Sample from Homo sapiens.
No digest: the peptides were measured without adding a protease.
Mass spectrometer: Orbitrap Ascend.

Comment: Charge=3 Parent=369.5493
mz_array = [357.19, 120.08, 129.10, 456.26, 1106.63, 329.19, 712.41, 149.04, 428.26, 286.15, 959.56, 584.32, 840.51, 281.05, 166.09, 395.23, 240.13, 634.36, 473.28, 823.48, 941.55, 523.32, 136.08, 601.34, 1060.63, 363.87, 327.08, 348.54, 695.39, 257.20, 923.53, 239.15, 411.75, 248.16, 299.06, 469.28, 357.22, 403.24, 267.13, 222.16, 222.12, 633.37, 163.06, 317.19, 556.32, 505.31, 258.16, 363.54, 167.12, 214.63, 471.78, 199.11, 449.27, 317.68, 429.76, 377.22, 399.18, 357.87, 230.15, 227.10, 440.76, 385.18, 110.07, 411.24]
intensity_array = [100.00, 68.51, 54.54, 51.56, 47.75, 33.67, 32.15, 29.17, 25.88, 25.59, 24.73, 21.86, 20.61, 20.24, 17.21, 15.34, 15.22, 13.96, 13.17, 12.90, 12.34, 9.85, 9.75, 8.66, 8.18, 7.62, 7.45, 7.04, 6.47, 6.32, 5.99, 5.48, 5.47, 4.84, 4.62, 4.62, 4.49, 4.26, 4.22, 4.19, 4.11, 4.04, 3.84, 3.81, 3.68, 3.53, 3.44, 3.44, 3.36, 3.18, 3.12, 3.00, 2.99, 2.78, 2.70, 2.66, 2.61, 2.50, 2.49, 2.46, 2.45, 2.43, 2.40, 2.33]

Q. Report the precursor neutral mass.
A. Subtract 1.00728 from the m/z and multiply the result by 3: 1105.626 Da.

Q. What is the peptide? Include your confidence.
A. REAVQKKTF - 99%

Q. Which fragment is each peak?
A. {"immonium F": 120.08, "y(1)": 166.09, "internal KT": 230.15, "internal KK": 257.20, "a(2)": 258.16, "y(2)": 267.13, "b(2)": 286.15, "y(5)-H2O²⁺": 317.19, "y(5)-NH3²⁺": 317.68, "a(3)": 329.19, "b(3)": 357.19, "precursor-H2O³⁺": 363.54, "precursor-NH3³⁺": 363.87, "y(3)-H2O": 377.22, "y(3)": 395.23, "b(7)-H2O²⁺": 411.75, "a(4)": 428.26, "b(4)": 456.26, "y(4)-H2O": 505.31, "y(4)": 523.32, "a(5)": 556.32, "b(5)": 584.32, "y(5)-H2O": 633.37, "y(5)-NH3": 634.36, "b(6)-NH3": 695.39, "b(6)": 712.41, "b(7)-NH3": 823.48, "b(7)": 840.51, "b(8)-H2O": 923.53, "b(8)": 941.55, "precursor": 1106.63}

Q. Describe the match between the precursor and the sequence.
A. Expected m/z 369.5487; deviation +1.5 ppm.

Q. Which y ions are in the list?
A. y1, y2, y3 and y4.

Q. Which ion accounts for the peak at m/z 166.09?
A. The signal at m/z 166.09 corresponds to y(1), namely the last residue (F), charge 1+.

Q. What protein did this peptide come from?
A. Spectrin beta chain, non-erythrocytic 1 (SPTBN1, Q01082), residues 52 to 60 (other genes whose proteins hold it: 2).